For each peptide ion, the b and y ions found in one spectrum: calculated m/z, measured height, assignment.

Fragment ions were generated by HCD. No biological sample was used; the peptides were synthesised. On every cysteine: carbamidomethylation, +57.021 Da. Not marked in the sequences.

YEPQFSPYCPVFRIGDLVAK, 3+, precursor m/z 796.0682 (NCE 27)
147.113 130 y1
218.150 138 y2
293.113 280 b2
358.221 29 y7++
430.302 204 y4
518.225 21 b4
607.866 52 y11++
665.293 72 b5
687.882 51 y12++
752.325 40 b6
769.413 59 y13++
817.940 867 y14++
861.456 720 y15++
934.990 999 y16++
999.019 125 y17++
1047.546 568 y18++
1214.726 76 y11

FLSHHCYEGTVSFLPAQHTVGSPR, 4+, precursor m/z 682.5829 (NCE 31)
175.119 27 y1
208.108 13 b5+++
261.160 70 b2
272.172 47 y2
348.192 49 b3
350.521 15 y10+++
359.204 21 y3
377.204 59 y7++
388.216 10 y11+++
391.674 35 b6++
416.225 97 y4
441.233 21 y8++
473.205 56 b7++
476.752 38 y9++
515.294 100 y5
525.278 999 y10++
537.727 141 b8++
566.237 131 b9++
581.820 188 y11++
616.341 161 y6
616.761 170 b10++
622.310 56 b5
655.354 121 y12++
666.296 52 b11++
698.870 269 y13++
709.812 54 b12++
748.404 63 y14++
753.400 148 y7
782.340 52 b6
783.346 38 b13++
798.928 21 y15++
827.439 46 y16++
881.459 70 y8
945.404 32 b7
952.496 61 y9
1049.549 301 y10
1074.446 25 b8
1162.633 19 y11
1232.515 24 b10

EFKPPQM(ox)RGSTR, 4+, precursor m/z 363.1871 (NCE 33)
175.119 440 y1
276.167 165 y2
288.664 205 y5++
316.828 86 y8+++
344.176 51 b8+++
349.178 428 y9+++
362.182 573 y6++
363.183 217 b9+++
364.192 29 b6++
391.877 84 y10+++
420.220 446 y4
426.211 482 y7++
474.738 990 y8++
502.266 23 b4
515.761 37 b8++
523.264 999 y9++
599.319 33 b5
727.377 30 b6

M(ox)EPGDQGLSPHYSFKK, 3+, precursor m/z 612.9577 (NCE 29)
147.113 95 y1
275.208 39 y2
277.085 266 b2
374.138 10 b3
405.219 23 y6++
422.276 16 y3
453.745 61 y7++
497.261 39 y8++
509.308 49 y4
546.186 5 b5
553.803 7 y9++
582.314 42 y10++
646.343 42 y11++
672.372 60 y5
703.857 38 y12++
731.266 19 b7
732.367 89 y13++
780.894 999 y14++
809.430 34 y6
844.351 9 b8
845.415 13 y15++
906.483 126 y7
993.515 84 y8
1106.599 19 y9
1163.621 47 y10
1291.679 6 y11
1463.728 5 y13

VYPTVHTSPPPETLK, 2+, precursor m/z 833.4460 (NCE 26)
147.113 42 y1
260.197 39 y2
263.139 74 b2
399.711 36 b7++
553.796 68 y10++
560.308 54 b5
684.393 39 y6
697.367 60 b6
702.380 999 y13++
781.445 240 y7
783.912 116 y14++
798.414 58 b7
868.477 145 y8
885.446 59 b8
969.525 139 y9
1106.584 280 y10
1403.753 73 y13

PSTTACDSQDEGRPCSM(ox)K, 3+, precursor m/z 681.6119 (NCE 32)
147.113 89 y1
185.092 491 b2
286.140 80 b3
294.148 57 y2
387.187 103 b4
426.197 77 y7++
458.225 77 b5
490.718 136 y8++
612.261 51 y10++
638.264 153 y5
655.777 286 y11++
713.290 207 y12++
733.282 103 b7
793.306 681 y13++
828.824 820 y14++
879.348 672 y15++
929.872 866 y16++
973.388 999 y17++
1063.400 70 b10
1095.456 89 y9

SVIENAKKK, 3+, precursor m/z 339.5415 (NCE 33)
147.113 317 y1
187.108 279 b2
275.208 431 y2
294.695 50 y5++
359.216 132 y6++
403.303 249 y3
415.758 285 y7++
474.340 283 y4
588.383 777 y5
717.425 999 y6
830.509 38 y7

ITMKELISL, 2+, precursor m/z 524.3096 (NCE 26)
132.102 281 y1
215.139 227 b2
219.134 999 y2
332.218 45 y3
358.704 18 b6++
415.246 22 b7++
417.244 9 y7++
458.762 78 b8++
467.768 13 y8++
474.274 29 b4
574.345 11 y5
603.317 89 b5
702.440 64 y6
716.401 498 b6
829.485 841 b7
833.480 472 y7
916.517 303 b8
934.528 315 y8

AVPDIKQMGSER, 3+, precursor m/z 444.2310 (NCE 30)
171.113 286 b2
175.119 158 y1
224.611 10 y4++
304.162 38 y2
354.161 12 y6++
391.194 92 y3
418.208 338 y7++
448.215 609 y4
474.750 477 y8++
532.264 564 y9++
579.255 585 y5
580.790 999 y10++
707.314 773 y6
835.409 350 y7
948.493 137 y8
1063.520 69 y9

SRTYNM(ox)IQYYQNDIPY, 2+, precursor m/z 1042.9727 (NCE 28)
182.081 10 y1
244.140 10 b2
279.134 999 y2
392.218 19 y3
505.740 27 b8++
508.251 12 b4
587.271 41 b9++
622.294 15 b5
668.803 20 b10++
732.832 10 b11++
769.330 28 b6
789.854 9 b12++
847.367 49 b13++
882.414 81 b7
1010.472 151 b8
1173.536 135 b9
1336.599 95 b10
1464.658 34 b11
1693.728 167 b13
1806.812 112 b14

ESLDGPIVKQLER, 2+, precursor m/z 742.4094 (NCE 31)
175.119 163 y1
217.082 141 b2
304.162 59 y2
330.166 8 b3
386.737 9 y6++
417.246 83 y3
443.279 6 y7++
445.193 50 b4
491.806 198 y8++
502.214 19 b5
520.317 999 y9++
545.304 233 y4
577.830 226 y10++
599.267 6 b6
634.372 204 y11++
673.399 463 y5
677.888 194 y12++
712.351 28 b7
772.468 412 y6
811.420 17 b8
885.552 97 y7
982.604 364 y8
1039.626 505 y9
1067.573 18 b10
1154.653 301 y10
1180.657 7 b11
1267.737 46 y11
1309.700 18 b12

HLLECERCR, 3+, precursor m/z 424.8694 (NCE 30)
175.119 40 y1
246.129 53 y3++
251.150 195 b2
310.650 10 y4++
335.150 39 y2
364.234 27 b3
390.666 112 y5++
455.187 80 y6++
491.251 17 y3
493.277 26 b4
511.729 909 y7++
549.745 4 b8++
568.271 999 y8++
653.308 5 b5
780.324 4 y5
909.367 4 y6